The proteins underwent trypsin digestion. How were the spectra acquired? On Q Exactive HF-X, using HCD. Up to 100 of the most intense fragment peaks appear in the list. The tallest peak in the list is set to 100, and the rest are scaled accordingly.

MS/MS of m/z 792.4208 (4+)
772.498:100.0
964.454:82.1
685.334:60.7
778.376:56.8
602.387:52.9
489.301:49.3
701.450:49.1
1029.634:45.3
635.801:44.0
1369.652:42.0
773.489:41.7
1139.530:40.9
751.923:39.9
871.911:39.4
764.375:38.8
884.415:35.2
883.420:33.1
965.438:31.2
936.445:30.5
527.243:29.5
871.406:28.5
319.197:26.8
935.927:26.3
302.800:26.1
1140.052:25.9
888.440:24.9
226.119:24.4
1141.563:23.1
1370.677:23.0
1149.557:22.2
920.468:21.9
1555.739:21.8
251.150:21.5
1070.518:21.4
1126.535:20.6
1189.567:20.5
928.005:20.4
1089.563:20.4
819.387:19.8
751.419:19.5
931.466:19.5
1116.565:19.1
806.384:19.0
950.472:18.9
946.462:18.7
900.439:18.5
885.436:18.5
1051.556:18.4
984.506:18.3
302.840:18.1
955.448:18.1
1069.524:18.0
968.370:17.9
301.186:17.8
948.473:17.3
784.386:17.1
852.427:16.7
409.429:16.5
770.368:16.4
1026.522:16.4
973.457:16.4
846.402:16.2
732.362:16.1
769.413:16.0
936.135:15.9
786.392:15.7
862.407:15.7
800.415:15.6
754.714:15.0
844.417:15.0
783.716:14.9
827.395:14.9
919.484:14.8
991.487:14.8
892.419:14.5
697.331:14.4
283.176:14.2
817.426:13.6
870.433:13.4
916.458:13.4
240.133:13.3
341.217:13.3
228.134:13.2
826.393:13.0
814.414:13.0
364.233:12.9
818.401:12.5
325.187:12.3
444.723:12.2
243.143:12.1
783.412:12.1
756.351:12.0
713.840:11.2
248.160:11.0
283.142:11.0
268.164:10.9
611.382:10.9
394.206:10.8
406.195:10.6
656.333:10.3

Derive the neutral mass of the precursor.
3165.654 Da, i.e. (m/z − 1.00728) × 4.

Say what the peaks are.
y2 +TK 248.160 | y3 +A 319.197 | y5 +GI 489.301 | y6 +I 602.387 | y7 +V 701.450 | y8 +A 772.498 | y11 +GTV 1029.634 | b10 1141.563 | b11++ +E 635.801 | b12 +V 1369.652 | b12++ 685.334 | b13 +W 1555.739 | b13++ 778.376 | b14++ +W 871.406 | b15++ +E 935.927 | b16++ +G 964.454 | b18++ +PL 1069.524 | b19+++ +G 732.362 | y3-H2O 301.186 | y13-H2O++ 611.382 | b14-H2O++ 862.407 | b16-H2O++ 955.448 | b20-H2O++ 1139.530 | b20-NH3++ 1140.052 | b21-NH3++ 1189.567 | int. GPL 268.164 | int. GPLG 325.187 | int. AVIG 341.217 | b14++ 13C 871.911

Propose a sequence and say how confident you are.
IGFSEGRHAWEVWWEGPLGTVAVIGIATK
Confidence: secure

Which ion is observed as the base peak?
m/z 772.498 = y8; the last 8 residues (AVIGIATK), charge 1+.

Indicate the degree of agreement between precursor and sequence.
Compared with the calculated m/z (792.4173), the error amounts to +4.4 ppm.

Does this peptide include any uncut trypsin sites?
Uncut after R7; total 1.